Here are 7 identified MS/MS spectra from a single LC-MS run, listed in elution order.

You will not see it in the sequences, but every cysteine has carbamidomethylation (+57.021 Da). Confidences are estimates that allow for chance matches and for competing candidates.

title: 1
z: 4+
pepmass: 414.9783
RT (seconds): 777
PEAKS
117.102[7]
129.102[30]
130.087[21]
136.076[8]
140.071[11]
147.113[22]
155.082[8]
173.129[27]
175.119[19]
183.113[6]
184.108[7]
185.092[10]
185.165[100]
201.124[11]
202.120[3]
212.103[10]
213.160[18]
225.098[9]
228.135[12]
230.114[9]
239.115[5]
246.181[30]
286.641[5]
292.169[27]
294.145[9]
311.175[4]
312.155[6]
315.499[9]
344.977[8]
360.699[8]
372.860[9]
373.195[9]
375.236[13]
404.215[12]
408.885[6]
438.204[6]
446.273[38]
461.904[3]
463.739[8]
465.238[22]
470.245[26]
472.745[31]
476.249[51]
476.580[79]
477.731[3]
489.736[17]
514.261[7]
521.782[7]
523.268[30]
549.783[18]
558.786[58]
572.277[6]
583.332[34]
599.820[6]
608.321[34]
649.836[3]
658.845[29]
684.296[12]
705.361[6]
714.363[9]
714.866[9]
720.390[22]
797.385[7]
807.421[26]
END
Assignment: LVQTVATHSHHASLR
Posterior probability: 99%
Other possibilities: n/a
Chemical formula: C71H117N25O21
Mass error: -0.9 ppm
Bond coverage: 12 of 14
Order not fixed by the main ion series: L1-V2, S13-L14
Identified fragments:
175.119 → y1
375.236 → y3
446.273 → y4
583.332 → y5
292.169 → y5 2+
720.390 → y6
360.699 → y6 2+
807.421 → y7
404.215 → y7 2+
472.745 → y8 2+
315.499 → y8 3+
523.268 → y9 2+
558.786 → y10 2+
372.860 → y10 3+
608.321 → y11 2+
658.845 → y12 2+
213.160 → b2
463.739 → y8-H2O 2+
514.261 → y9-H2O 2+
549.783 → y10-H2O 2+
649.836 → y12-H2O 2+
714.363 → y13-NH3 2+
185.165 → a2
173.129 → internal-TV-CO
183.113 → internal-TV-H2O
201.124 → internal-TV
202.120 → internal-QT-CO
212.103 → internal-QT-H2O
225.098 → internal-HS
228.135 → internal-VQ
230.114 → internal-QT
239.115 → internal-TH
373.195 → y10 3+ isotope
714.866 → y13-NH3 2+ isotope

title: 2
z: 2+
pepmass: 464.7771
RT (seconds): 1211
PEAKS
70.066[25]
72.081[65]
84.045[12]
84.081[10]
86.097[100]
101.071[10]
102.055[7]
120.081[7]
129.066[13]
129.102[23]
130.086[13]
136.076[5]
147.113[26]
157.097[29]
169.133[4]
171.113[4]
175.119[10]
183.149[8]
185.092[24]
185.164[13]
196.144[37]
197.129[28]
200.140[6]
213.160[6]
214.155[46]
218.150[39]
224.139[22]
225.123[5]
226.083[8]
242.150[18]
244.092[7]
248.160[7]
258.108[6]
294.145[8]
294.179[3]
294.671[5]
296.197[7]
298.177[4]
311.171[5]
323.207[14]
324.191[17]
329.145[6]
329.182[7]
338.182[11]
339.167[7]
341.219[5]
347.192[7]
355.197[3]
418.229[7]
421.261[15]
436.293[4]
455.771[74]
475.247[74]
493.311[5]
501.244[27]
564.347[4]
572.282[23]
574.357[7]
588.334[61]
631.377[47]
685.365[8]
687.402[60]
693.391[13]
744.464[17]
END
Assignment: QIVLGAEAK
Posterior probability: 99%
Other possibilities: n/a
Chemical formula: C41H73N11O13
Mass error: +0.8 ppm
Bond coverage: 7 of 8
Order not fixed by the main ion series: Q1-I2
Identified fragments:
147.113 → y1
218.150 → y2
347.192 → y3
418.229 → y4
475.247 → y5
588.334 → y6
294.671 → y6 2+
687.402 → y7
242.150 → b2
341.219 → b3
129.102 → y1-H2O
130.086 → y1-NH3
200.140 → y2-H2O
329.182 → y3-H2O
224.139 → b2-H2O
225.123 → b2-NH3
323.207 → b3-H2O
324.191 → b3-NH3
436.293 → b4-H2O
493.311 → b5-H2O
564.347 → b6-H2O
693.391 → b7-H2O
101.071 → a1
214.155 → a2
455.771 → prec-H2O 2+
129.066 → internal-GA
171.113 → internal-LG
185.164 → internal-IV-CO
213.160 → internal-IV
258.108 → internal-GAE
329.145 → internal-GAEA
72.081 → imm. V
84.045 → imm. E-H2O
84.081 → imm. K-NH3
86.097 → imm. L/I
102.055 → imm. E

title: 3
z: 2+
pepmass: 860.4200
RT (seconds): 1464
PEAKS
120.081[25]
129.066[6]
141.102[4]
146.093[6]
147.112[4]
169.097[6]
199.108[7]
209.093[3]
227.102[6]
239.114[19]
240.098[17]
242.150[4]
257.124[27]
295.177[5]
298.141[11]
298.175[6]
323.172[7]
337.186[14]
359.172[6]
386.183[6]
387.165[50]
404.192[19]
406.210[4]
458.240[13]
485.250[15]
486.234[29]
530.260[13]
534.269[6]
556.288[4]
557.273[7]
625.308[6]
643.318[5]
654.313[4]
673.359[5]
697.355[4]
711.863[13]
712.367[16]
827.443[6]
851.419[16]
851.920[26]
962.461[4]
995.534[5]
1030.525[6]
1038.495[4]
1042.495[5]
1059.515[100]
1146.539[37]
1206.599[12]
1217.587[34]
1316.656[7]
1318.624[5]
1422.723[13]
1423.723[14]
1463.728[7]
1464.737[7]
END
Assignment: QQFVASPPTTEQMQK
Posterior probability: 99%
Other possibilities: n/a
Chemical formula: C74H118N20O25S
Mass error: -2.5 ppm
Bond coverage: 9 of 14
Order not fixed by the main ion series: P8-E11, M13-Q14
Identified fragments:
147.112 → y1
406.210 → y3
534.269 → y4
962.461 → y8
1059.515 → y9
530.260 → y9 2+
1146.539 → y10
1217.587 → y11
1316.656 → y12
1463.728 → y13
257.124 → b2
404.192 → b3
1042.495 → y9-NH3
239.114 → b2-H2O
240.098 → b2-NH3
386.183 → b3-H2O
387.165 → b3-NH3
485.250 → b4-H2O
486.234 → b4-NH3
556.288 → b5-H2O
557.273 → b5-NH3
643.318 → b6-H2O
851.419 → prec-H2O 2+
851.920 → prec-NH3 2+
199.108 → internal-PT
654.313 → internal-PPTTEQ
120.081 → imm. F
1464.737 → y13 isotope

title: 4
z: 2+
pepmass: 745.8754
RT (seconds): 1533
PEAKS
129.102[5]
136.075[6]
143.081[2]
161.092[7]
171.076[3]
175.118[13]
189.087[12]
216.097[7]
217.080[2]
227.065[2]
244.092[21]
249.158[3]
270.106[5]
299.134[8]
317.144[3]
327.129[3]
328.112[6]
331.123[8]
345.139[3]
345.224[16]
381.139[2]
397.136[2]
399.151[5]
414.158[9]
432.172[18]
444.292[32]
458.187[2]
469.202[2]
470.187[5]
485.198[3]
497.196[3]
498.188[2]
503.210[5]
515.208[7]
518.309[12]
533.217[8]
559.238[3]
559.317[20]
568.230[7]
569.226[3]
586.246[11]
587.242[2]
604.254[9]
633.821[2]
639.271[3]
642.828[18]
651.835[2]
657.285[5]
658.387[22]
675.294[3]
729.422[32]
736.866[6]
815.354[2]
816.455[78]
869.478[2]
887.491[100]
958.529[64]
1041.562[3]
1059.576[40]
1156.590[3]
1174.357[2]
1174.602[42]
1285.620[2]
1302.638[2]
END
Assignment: TSQDTAASAVDVGLR
Posterior probability: 99%
Other possibilities: n/a
Chemical formula: C60H103N19O25
Mass error: -0.7 ppm
Bond coverage: 12 of 14
Order not fixed by the main ion series: T1-S2, G13-L14
Identified fragments:
175.118 → y1
345.224 → y3
444.292 → y4
559.317 → y5
658.387 → y6
729.422 → y7
816.455 → y8
887.491 → y9
958.529 → y10
1059.576 → y11
1174.602 → y12
651.835 → y13 2+
189.087 → b2
317.144 → b3
432.172 → b4
533.217 → b5
604.254 → b6
675.294 → b7
869.478 → y9-H2O
1041.562 → y11-H2O
1156.590 → y12-H2O
642.828 → y13-H2O 2+
171.076 → b2-H2O
299.134 → b3-H2O
414.158 → b4-H2O
515.208 → b5-H2O
586.246 → b6-H2O
657.285 → b7-H2O
815.354 → b9-H2O
161.092 → a2
736.866 → prec-H2O 2+
143.081 → internal-AA
216.097 → internal-SQ
217.080 → internal-DT
244.092 → internal-QD
327.129 → internal-QDT-H2O
331.123 → internal-SQD
345.139 → internal-QDT

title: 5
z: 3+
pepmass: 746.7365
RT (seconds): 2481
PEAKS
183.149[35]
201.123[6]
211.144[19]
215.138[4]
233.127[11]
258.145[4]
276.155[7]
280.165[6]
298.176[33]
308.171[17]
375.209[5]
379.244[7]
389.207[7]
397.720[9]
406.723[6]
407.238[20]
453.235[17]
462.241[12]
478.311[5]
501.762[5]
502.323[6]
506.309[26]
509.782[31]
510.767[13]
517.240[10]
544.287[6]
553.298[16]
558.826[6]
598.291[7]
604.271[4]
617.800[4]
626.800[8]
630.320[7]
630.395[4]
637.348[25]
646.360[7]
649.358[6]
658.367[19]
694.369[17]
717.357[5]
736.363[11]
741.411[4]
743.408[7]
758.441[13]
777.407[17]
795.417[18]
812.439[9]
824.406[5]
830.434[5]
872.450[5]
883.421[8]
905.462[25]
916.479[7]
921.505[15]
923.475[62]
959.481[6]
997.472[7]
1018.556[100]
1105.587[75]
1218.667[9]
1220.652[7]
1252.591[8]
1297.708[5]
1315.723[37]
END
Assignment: LGHVVMGTQPLSPYQQLLEK
Posterior probability: 99%
Other possibilities: n/a
Chemical formula: C101H164N26O29S
Mass error: -0.1 ppm
Bond coverage: 14 of 19
Order not fixed by the main ion series: L1-H3, E19-K20
Identified fragments:
276.155 → y2
502.323 → y4
758.441 → y6
921.505 → y7
1018.556 → y8
509.782 → y8 2+
1105.587 → y9
553.298 → y9 2+
1218.667 → y10
1315.723 → y11
658.367 → y11 2+
916.479 → y16 2+
308.171 → b3
407.238 → b4
506.309 → b5
637.348 → b6
694.369 → b7
795.417 → b8
923.475 → b9
462.241 → b9 2+
510.767 → b10 2+
1220.652 → b12
258.145 → y2-H2O
741.411 → y6-NH3
544.287 → y9-H2O 2+
1297.708 → y11-H2O
649.358 → y11-H2O 2+
777.407 → b8-H2O
389.207 → b8-H2O 2+
905.462 → b9-H2O
453.235 → b9-H2O 2+
501.762 → b10-H2O 2+
379.244 → a4
478.311 → a5
183.149 → internal-PL-CO
201.123 → internal-LS
211.144 → internal-PL
280.165 → internal-PLS-H2O
298.176 → internal-PLS
517.240 → internal-PYQQ
630.320 → internal-PYQQL
743.408 → internal-PYQQLL

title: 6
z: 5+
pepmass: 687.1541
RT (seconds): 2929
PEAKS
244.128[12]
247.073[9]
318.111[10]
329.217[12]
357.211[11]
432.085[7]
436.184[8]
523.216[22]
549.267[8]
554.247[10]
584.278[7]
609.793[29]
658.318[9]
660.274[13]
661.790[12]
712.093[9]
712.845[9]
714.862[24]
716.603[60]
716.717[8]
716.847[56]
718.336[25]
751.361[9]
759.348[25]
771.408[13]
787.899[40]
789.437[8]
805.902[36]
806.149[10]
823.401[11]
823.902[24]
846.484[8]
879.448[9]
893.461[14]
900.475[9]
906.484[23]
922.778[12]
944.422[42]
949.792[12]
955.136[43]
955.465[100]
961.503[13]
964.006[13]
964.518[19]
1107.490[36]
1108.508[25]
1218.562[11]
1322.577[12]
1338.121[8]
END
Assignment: LVVSGLPPHLRPEDFEPLLSQYGQVHSCEK
Posterior probability: 90%
Other possibilities: n/a
Chemical formula: C154H239N41O46S
Mass error: -0.1 ppm
Bond coverage: 11 of 29
Order not fixed by the main ion series: L1-L6, P8-E16, P17-L18, S20-Q21, G23-Q24, C28-K30
Identified fragments:
436.184 → y3
523.216 → y4
660.274 → y5
759.348 → y6
944.422 → y8
1107.490 → y9
554.247 → y9 2+
1322.577 → y11
661.790 → y11 2+
718.336 → y12 2+
823.401 → y14 2+
549.267 → y14 3+
922.778 → y23 3+
955.136 → y24 3+
244.128 → internal-VSG
357.211 → internal-VSGL
955.465 → y24 3+ isotope

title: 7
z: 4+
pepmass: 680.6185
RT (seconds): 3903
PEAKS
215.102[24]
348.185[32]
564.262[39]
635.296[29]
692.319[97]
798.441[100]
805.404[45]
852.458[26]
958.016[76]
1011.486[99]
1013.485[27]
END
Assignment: VDLGAHVDGFIAVVAHTIVLGASESNK
Posterior probability: 90%
Other possibilities: n/a
Chemical formula: C121H195N33O38
Mass error: +4.0 ppm
Bond coverage: 8 of 26
Order not fixed by the main ion series: V1-D2, L3-F10, A12-V19, S23-E24, S25-K27
Identified fragments:
348.185 → y3
564.262 → y5
635.296 → y6
692.319 → y7
805.404 → y8
798.441 → y16 2+
215.102 → b2
1011.486 → b10
958.016 → b19 2+

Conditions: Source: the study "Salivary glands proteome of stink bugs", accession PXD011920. Protein cleavage by trypsin. Measurements were performed with Q Exactive Plus as the instrument.